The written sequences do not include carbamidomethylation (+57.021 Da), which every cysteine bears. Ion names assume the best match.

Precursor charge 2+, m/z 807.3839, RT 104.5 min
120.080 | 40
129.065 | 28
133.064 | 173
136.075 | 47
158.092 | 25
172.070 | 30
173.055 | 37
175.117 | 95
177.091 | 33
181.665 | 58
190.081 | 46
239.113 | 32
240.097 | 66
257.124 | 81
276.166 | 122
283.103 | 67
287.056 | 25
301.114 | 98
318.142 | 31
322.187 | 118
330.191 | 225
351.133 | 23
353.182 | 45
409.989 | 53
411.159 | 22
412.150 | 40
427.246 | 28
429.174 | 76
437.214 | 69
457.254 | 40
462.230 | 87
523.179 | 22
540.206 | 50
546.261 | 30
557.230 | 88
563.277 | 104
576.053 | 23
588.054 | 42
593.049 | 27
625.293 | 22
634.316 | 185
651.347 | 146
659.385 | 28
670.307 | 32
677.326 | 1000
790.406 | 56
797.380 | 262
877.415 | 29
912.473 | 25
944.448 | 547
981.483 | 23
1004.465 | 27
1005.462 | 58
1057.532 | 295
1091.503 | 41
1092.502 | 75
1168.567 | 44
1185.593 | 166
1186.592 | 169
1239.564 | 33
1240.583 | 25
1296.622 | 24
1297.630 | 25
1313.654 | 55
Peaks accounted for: [(175.117, "y(1) +R"), (276.166, "y(2) +T"), (462.230, "y(4) +GE"), (563.277, "y(5) +T"), (634.316, "y(6) +A"), (797.380, "y(7) +Y"), (944.448, "y(8) +F"), (1057.532, "y(9) +I"), (1185.593, "y(10) +Q"), (1313.654, "y(11) +Q"), (173.055, "b(2) +DG"), (301.114, "b(3) +Q"), (429.174, "b(4) +Q"), (557.230, "b(5) +Q"), (670.307, "b(6) +I"), (158.092, "y(1)-17"), (1168.567, "y(10)-17"), (1296.622, "y(11)-17"), (283.103, "b(3)-18"), (411.159, "b(4)-18"), (412.150, "b(4)-17"), (540.206, "b(5)-17"), (257.124, "int. QQ"), (120.080, "F immonium"), (136.075, "Y immonium"), (1186.592, "y(10) iso1"), (1297.630, "y(11)-17 iso1")]
Assignment: DGQQQIFYATGETR
Confidence: confident
PTMs: none
Formula: C69H104N20O25
Calculated monoisotopic mass: 1612.7481 Da
Matched intensity: 50%
Protein: Chaperone protein HtpG (htpG, P9WMJ7)
Location: 440-453
Species: Mycobacterium tuberculosis
Residues the ladder does not order: D1-G2, G11-E12

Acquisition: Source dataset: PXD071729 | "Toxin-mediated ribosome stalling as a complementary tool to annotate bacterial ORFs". The sample was sourced from Mycobacterium tuberculosis H37Rv. Digestion of the proteins employed trypsin. The data come from Orbitrap Eclipse.